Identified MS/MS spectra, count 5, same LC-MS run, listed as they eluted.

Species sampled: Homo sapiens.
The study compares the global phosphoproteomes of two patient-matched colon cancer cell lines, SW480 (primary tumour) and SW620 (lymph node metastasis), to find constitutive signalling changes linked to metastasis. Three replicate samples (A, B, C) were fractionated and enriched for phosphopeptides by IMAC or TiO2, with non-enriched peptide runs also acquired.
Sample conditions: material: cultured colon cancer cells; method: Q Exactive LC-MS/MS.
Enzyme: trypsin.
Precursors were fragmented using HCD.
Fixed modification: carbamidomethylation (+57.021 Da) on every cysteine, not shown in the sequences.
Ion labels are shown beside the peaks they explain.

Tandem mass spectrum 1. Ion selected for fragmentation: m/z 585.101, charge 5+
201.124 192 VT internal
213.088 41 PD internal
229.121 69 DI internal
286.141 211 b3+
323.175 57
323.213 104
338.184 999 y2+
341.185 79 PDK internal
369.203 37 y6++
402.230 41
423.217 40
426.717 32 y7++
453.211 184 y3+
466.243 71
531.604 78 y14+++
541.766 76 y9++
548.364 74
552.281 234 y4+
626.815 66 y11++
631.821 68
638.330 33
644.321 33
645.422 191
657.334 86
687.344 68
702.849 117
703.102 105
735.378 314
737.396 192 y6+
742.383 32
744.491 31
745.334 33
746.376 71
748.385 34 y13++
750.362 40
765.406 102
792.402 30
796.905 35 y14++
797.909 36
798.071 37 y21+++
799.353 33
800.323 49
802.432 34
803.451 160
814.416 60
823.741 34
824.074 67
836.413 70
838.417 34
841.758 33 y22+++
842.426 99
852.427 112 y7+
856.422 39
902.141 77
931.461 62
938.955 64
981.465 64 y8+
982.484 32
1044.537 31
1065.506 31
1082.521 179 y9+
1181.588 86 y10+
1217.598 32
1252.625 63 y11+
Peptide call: LGDIMGVKKEEEPDKAVTEDGKVDYR
Confidence: 0.99
Other possibilities: none
Modified residues: none | Species: Homo sapiens

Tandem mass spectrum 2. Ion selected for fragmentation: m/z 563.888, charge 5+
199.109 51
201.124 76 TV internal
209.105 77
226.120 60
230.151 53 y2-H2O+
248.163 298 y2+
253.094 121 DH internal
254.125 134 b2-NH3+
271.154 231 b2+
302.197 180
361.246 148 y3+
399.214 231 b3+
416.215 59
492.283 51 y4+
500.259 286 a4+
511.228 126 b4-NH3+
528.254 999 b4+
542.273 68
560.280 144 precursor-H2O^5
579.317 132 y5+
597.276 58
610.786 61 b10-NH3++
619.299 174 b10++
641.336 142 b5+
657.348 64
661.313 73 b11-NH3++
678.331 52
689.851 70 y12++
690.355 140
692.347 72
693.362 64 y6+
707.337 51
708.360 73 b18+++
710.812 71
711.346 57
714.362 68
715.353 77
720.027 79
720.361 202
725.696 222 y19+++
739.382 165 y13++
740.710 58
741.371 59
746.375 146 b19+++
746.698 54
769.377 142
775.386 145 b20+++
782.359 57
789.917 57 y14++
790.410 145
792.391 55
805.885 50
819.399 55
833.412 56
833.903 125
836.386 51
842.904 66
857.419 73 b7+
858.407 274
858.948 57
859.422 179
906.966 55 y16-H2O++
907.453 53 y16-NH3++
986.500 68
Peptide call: NRQEITDKDHTVSRLEEANSMLTK
Confidence: 0.99
Other possibilities: none
Modified residues: none | Species: Homo sapiens

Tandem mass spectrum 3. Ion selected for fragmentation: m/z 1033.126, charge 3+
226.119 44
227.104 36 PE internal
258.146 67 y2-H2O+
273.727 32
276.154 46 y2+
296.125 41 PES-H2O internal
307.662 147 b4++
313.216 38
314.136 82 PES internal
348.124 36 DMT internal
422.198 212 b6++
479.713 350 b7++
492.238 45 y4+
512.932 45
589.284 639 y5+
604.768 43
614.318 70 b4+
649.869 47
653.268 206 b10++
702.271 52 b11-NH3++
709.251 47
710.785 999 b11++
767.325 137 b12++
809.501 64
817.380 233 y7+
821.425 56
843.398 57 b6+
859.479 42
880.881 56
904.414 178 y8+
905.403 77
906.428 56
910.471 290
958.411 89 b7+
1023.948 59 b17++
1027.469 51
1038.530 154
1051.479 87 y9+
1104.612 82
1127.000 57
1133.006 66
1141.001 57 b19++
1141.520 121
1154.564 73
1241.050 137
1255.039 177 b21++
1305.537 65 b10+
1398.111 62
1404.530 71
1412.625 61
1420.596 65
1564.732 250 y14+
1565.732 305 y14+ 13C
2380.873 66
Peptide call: RRWDNDDMTDDIPESSLFSPMPSEEK
Confidence: 0.90
Other possibilities: none
Modified residues: none | Species: Homo sapiens

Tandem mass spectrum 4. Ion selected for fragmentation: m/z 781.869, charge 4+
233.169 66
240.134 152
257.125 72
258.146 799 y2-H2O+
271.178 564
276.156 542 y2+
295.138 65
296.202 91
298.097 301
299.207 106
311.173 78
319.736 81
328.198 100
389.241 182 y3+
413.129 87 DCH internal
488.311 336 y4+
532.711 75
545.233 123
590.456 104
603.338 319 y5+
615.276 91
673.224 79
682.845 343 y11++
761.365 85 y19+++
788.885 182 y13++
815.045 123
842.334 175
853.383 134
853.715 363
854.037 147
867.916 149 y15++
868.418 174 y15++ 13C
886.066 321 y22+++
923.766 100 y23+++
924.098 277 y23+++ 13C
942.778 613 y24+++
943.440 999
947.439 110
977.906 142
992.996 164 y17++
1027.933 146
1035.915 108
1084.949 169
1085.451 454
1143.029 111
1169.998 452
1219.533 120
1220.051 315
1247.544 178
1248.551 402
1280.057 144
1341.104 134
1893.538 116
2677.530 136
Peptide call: AAGVGLVDCHCHLSAPDFDRDLDDVLEK
Confidence: 0.90
Other possibilities: none
Modified residues: only the fixed ones | Species: Homo sapiens

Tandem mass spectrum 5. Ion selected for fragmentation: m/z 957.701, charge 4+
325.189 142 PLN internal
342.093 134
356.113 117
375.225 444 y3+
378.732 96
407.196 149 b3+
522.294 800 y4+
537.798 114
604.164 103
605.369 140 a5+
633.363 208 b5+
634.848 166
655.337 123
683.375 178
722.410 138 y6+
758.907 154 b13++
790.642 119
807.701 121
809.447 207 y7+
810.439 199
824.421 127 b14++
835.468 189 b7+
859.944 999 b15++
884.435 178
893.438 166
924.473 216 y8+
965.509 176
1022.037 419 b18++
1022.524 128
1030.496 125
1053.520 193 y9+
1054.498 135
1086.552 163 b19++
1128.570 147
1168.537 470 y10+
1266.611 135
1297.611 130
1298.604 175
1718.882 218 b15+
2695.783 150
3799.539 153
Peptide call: KYDIITTPAERVEMAPLNEEDDEDEDSTVFDIK
Confidence: 0.90
Other possibilities: none
Modified residues: none | Species: Homo sapiens